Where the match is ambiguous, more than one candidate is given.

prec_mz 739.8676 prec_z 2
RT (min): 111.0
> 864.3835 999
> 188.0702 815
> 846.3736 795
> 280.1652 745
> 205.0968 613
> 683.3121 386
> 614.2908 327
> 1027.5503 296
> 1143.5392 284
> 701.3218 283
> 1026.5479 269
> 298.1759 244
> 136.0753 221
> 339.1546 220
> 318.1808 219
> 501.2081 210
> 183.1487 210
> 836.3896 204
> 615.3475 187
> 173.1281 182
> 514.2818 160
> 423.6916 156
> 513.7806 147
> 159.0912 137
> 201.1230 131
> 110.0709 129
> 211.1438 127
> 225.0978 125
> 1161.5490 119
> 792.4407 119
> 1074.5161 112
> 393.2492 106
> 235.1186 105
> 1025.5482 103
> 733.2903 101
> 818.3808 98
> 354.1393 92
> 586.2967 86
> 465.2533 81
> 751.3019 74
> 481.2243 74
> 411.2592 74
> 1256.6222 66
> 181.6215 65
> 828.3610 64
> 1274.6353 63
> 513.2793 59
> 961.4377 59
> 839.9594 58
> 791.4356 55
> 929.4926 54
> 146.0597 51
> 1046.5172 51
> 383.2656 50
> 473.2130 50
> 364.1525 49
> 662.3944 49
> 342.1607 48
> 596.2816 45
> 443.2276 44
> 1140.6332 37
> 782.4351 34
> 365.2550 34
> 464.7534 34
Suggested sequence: HSEFISYPISLW, confident
Mods: none | Matched intensity: 69% | Bonds covered: 10 of 11 | Peptide ends: one end was not made by the enzyme | Order taken from the database: H1-S2
Interpreted peaks: 864.3835: b7, 846.3736: b7-H2O, 280.1652: PIS-H2O internal, 205.0968: y1, 683.3121: b6-H2O, 614.2908: b5, 1143.5392: b10-H2O, 701.3218: b6, 298.1759: PIS internal, 136.0753: Imm-Y, 318.1808: y2, 501.2081: b4, 183.1487: PI-CO internal, 836.3896: a7, 615.3475: y5, 173.1281: IS-CO internal, 423.6916: b7-H2O 2+, 159.0912: Imm-W, 201.1230: IS internal, 110.0709: Imm-H, 211.1438: PI internal, 225.0978: b2, 1161.5490: b10, 1074.5161: b9, 354.1393: b3, 586.2967: a5, 481.2243: b8 2+, 411.2592: PISL internal, 1256.6222: b11-H2O, 1274.6353: b11, 961.4377: b8, 473.2130: a4, 342.1607: b6-H2O 2+, 596.2816: b5-H2O

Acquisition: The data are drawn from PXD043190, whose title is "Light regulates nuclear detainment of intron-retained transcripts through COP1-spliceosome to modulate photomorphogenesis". Sample species: Arabidopsis thaliana. Experimental condition: genotype: DCS2 overexpression (YFP tag); treatment: immunoprecipitation bait DCS2 (YFP tag). Digestion: trypsin. These are HCD spectra acquired on Orbitrap Fusion.